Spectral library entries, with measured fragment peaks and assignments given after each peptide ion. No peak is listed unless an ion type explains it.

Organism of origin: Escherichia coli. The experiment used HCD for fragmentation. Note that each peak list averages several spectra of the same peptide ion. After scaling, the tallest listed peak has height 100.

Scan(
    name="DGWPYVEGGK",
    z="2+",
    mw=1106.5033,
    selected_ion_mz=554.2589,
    Mz=[84.04,84.08,88.04,102.06,129.10,130.09,136.08,145.06,147.11,159.09,173.06,187.11,201.12,204.13,229.12,233.13,244.11,261.12,261.16,331.14,341.12,359.13,360.19,372.19,375.19,390.20,489.23,489.27,652.33,731.37,749.38],
    RelativeIntensity=[4,5,1,3,7,3,8,1,5,100,2,2,2,1,1,6,2,9,8,1,3,4,4,4,4,10,3,8,6,1,37],
    ann=["imm E-H2O","imm K-NH3","a1","imm E","y1-H2O","y1-NH3","imm Y","a2","y1","imm W","b2","y2-NH3","int(VE-CO)","y2","int(VE)","int(PY-CO)","int(GW)","int(PY)","y3","a3","b3-H2O","b3","int(PYV)","y4-H2O","y7++","y4","int(PYVE)","y5","y6","y7-H2O","y7"]
)
Confidence: confident, 99%

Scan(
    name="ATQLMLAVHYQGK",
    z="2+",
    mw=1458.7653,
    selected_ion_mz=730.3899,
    Mz=[101.07,104.05,110.07,129.10,130.09,136.08,143.12,145.10,147.11,155.08,171.11,173.09,186.12,204.14,212.10,214.16,230.11,242.15,283.14,301.15,308.17,315.17,332.20,373.19,396.23,414.23,471.24,495.26,528.26,632.32,635.84,712.38,721.38,802.42,915.51,1046.55,1159.64,1270.67],
    RelativeIntensity=[85,7,40,100,15,15,28,15,28,38,9,18,17,42,10,14,16,15,77,68,9,12,18,9,7,50,13,38,10,72,24,13,20,66,71,80,38,9],
    ann=["imm Q","imm M","imm H","y1-H2O","y1-NH3","imm Y","int(AV-CO)","a2","y1","b2-H2O","int(AV)","b2","y2-H2O","y2","int(TQ-H2O)","int(QL-CO)","int(TQ)","int(QL)","b3-H2O","b3","int(AVH)","y3-NH3","y3","int(QLM)","b4-H2O","b4","int(AVHY)","y4","int(VHYQ)","y5","y11-NH3++","b7-NH3","precursor-H2O++","y7","y8","y9","y10","y11-NH3"]
)
Confidence: confident, 99%

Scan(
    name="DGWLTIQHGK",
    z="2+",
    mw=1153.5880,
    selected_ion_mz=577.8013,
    Mz=[84.04,84.08,86.10,101.07,110.07,129.10,130.09,147.11,159.09,187.11,204.13,333.19,341.12,341.19,359.13,452.22,469.25,480.26,582.34,683.38,796.47],
    RelativeIntensity=[8,12,39,6,26,19,7,18,100,4,6,11,5,19,21,5,5,5,8,26,20],
    ann=["imm Q-NH3","imm K-NH3","imm L/I","imm Q","imm H","y1-H2O","y1-NH3","y1","imm W","y2-NH3","y2","y6-H2O++","b3-H2O","y3","b3","y4-NH3","y4","int(TIQH)","y5","y6","y7"]
)
Confidence: confident, 99%

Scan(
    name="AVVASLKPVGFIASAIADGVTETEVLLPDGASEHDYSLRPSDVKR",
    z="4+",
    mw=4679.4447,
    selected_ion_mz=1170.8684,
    Mz=[102.06,110.07,120.08,136.08,143.12,169.13,171.11,175.12,183.15,197.13,211.14,213.09,229.12,270.11,300.15,341.22,401.22,402.28,410.24,428.25,514.30,523.32,529.31,535.32,541.33,585.34,591.86,610.84,627.38,661.89,697.41,701.39,736.88,865.55,899.94,900.44,908.95,922.57,1005.98,1006.47,1014.99,1069.64,1071.52,1128.07,1177.61,1182.72,1203.65,1220.67,1242.12,1292.65,1407.70,1411.82,1485.74],
    RelativeIntensity=[7,15,59,18,36,14,58,77,9,16,9,16,8,8,8,22,15,69,17,19,11,27,21,15,15,12,20,16,14,25,18,25,15,9,8,12,100,15,7,13,76,63,24,24,16,10,8,24,7,13,16,7,8],
    ann=["imm E","imm H","imm F","imm Y","a2","int(PV-CO)","b2","y1","int(LP-CO)","int(PV)","int(LP)","int(PD)","int(EV)","int(PDG)","int(IAD)","b4","int(PVGF)","y3","b5-H2O","b5","int(PVGFI)","b6-H2O","y9++","b11++","b6","int(PVGFIA)","b12++","y10++","b13++","b14-H2O++","b15-H2O++","y6","y12++","b9","y16-H2O++","y16-NH3++","y16++","b10","y18-H2O++","y18-NH3++","y18++","b11","y19++","y20++","y21++","b12","y10-NH3","y10","y22++","y23++","y25++","b15","y27++"]
)
Confidence: confident, 99%

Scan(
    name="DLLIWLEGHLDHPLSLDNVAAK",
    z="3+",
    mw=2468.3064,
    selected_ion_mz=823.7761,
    Mz=[110.07,129.10,130.09,147.11,159.09,218.15,229.12,242.15,289.19,342.20,455.29,502.30,514.29,617.33,641.37,730.41,765.41,793.92,817.44,849.94,858.44,914.98,930.53,999.52,1008.02,1027.58,1028.58,1064.57,1147.61,1164.64,1279.67,1392.75],
    RelativeIntensity=[7,11,6,12,15,14,100,5,16,71,11,11,5,11,6,4,5,13,14,6,15,21,4,5,29,38,43,10,12,9,7,4],
    ann=["imm H","y1-H2O","y1-NH3","y1","imm W","y2","b2","int(VAA)","y3","b3","b4","y5","y10++","y6","b5","y7","y14++","y15++","y8","y16-NH3++","y16++","y17++","y9","y18-NH3++","y18++","y10","y10 M+1","y19++","y11-NH3","y11","y12","y13"]
)
Confidence: confident, 99%